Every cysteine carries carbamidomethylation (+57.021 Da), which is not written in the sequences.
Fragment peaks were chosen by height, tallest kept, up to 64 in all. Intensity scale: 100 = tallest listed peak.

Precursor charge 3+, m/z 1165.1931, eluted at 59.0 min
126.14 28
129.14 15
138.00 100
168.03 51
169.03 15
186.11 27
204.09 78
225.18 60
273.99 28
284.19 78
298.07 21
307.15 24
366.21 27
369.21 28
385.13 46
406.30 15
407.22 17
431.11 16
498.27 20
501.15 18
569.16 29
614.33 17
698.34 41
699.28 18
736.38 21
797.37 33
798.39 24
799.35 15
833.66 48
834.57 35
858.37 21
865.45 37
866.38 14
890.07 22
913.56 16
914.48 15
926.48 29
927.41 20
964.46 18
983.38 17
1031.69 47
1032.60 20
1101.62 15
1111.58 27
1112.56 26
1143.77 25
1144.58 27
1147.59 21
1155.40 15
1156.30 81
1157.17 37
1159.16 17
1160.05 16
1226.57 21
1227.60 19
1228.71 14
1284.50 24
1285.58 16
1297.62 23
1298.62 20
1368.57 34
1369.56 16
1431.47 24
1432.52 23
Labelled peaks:
307.15  y2
406.30  y3
204.09  y3^2+
736.38  y6
865.45  y7
964.46  y8
1111.58  y9
1226.57  y10
1297.62  y11
1368.57  y12
833.66  y15^2+
890.07  y16^2+
983.38  y18^2+
1031.69  y19^2+
225.18  b2
385.13  b3
498.27  b4
698.34  b6
797.37  b7
926.48  b8
1155.40  b10
1284.50  b11
1431.47  b12
129.14  y1-18
1159.16  precursor-18^3+
699.28  b6 iso1
866.38  y7 iso1
927.41  b8 iso1
1227.60  y10 iso1
1285.58  b11 iso1
1298.62  y11 iso1
1369.56  y12 iso1
1432.52  b12 iso1
Plausible peptides: {"SHCIAEVENDEM(+15.99)PADLPSLAADFVESKDVCK at M+1": "leaning", "SHCIAEVEN(+0.98)DEM(+15.99)PADLPSLAADFVESKDVCK": "doubtful"}
Deamidation and a 13C precursor both add about 1 Da.
Protein's organism: Homo sapiens

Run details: Species sampled: Homo sapiens. Experimental condition: material: cerebrospinal fluid; clinical group: non-pregnant. The proteins underwent trypsin digestion. Recorded with HCD fragmentation (instrument: Orbitrap Fusion Lumos). MS2 resolution: low (0.5 m/z tolerance).